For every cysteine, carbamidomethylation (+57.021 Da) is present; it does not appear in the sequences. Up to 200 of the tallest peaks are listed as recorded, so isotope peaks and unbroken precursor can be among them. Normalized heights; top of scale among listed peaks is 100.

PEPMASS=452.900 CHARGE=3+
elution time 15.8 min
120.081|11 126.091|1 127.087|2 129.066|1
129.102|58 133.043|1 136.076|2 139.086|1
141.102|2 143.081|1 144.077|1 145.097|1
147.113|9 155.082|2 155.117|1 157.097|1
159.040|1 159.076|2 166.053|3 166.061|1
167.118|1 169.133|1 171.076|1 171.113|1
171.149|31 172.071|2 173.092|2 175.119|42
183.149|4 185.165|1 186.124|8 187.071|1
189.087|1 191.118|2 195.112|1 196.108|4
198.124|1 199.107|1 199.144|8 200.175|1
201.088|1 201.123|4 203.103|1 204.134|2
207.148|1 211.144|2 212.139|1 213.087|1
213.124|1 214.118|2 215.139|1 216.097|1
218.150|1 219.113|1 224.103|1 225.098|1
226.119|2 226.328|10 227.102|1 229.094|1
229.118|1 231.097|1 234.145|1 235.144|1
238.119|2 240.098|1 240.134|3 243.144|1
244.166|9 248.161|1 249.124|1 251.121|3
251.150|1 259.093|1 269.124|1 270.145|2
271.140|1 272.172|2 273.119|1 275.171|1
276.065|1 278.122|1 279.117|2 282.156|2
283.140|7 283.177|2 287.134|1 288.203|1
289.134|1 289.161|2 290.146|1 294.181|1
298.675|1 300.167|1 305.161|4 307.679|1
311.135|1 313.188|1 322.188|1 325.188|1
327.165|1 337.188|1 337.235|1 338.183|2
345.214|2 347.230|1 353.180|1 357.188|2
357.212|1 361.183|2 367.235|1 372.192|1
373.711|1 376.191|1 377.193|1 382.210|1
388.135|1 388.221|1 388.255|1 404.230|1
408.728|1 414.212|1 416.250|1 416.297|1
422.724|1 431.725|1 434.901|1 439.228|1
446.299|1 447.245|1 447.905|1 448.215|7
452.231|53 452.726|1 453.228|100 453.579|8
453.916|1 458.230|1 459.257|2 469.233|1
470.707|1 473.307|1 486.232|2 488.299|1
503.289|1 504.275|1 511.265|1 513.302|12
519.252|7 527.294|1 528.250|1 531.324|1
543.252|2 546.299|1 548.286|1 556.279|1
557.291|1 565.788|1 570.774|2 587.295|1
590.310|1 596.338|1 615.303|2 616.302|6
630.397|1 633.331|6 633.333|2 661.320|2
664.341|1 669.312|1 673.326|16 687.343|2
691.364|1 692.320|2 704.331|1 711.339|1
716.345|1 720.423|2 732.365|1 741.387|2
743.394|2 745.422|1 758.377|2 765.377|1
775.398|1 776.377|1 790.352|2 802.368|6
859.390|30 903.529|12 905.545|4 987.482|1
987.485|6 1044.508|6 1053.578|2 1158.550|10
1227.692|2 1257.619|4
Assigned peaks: 175.119 y1 +R; 290.146 y2 +D; 361.183 y3 +A; 448.215 y4 +S; 519.252 y5 +A; 616.302 y6 +P; 673.326 y7 +G; 802.368 y8 +E; 859.390 y9 +G; 987.485 y10 +K; 1044.508 y11 +G; 1158.550 y12 +N; 1257.619 y13 +V; 199.144 b2 +VV; 313.188 b3 +N; 741.387 b8; 273.119 y2-17; 216.097 y4-17^2; 251.121 y5-18^2; 570.774 y12-18^2; 353.180 b4-17; 171.149 a2; 127.087 GP-28 internal; 144.077 NG-28 internal; 155.082 GP internal; 159.076 AS internal; 172.071 NG internal; 186.124 GK internal; 187.071 GE internal; 214.118 VN internal; 226.119 GPA internal; 243.144 GKG internal; 271.140 VNG internal; 300.167 NGK internal; 327.165 PASA internal; 357.188 NGKG internal
Match: VVNGKGEGPASADR - very strong, 99%
Modified residues: none
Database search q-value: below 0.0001
Order not fixed by the main ion series: none

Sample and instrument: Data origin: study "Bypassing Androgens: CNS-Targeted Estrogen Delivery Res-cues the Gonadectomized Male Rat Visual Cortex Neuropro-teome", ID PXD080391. The sample material stems from Rattus norvegicus. Recorded for this sample: strain: Brown Norway; material: visual cortex; treatment: orchiectomy. Enzyme: trypsin. Recorded on Orbitrap Exploris 480.